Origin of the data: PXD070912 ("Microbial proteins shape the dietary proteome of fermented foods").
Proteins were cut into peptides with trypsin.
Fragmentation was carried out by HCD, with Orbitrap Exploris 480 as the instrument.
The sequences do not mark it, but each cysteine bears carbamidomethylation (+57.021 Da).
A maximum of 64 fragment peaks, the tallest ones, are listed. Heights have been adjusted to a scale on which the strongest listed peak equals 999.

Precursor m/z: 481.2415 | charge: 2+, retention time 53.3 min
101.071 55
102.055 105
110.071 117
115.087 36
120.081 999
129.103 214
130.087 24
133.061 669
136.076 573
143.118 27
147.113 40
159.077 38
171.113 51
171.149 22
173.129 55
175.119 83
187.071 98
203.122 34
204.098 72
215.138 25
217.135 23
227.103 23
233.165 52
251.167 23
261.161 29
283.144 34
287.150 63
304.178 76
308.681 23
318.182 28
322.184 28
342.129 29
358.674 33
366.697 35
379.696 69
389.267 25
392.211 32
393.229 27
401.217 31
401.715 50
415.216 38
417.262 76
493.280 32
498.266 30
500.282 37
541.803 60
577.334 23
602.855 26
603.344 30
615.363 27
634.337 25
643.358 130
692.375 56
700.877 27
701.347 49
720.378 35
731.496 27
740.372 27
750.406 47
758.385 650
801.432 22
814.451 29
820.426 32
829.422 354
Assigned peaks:
- y(1) +N, 133.061
- y(2) +A, 204.098
- b(2) +FR, 304.178
- b(3) +L, 417.262
- b(5) +PE, 643.358
- b(5)²⁺, 322.184
- b(6) +D, 758.385
- b(6)²⁺, 379.696
- b(7) +A, 829.422
- b(7)²⁺, 415.216
- y(2)-NH3, 187.071
- b(2)-NH3, 287.150
- b(6)-H2O, 740.372
- a(3), 389.267
- a(5), 615.363
- a(7), 801.432
- int PE, 227.103
- int PED, 342.129
- Imm-E, 102.055
- Imm-F, 120.081
Top candidate: FRLPEDAN
Reliability: very likely, 95%
Chemical formula: C42H64N12O14 | Precursor error: +2.0 ppm | Intensity explained: 60% | Bond coverage: 5 of 7 | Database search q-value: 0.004 | Observed mass: 960.468 Da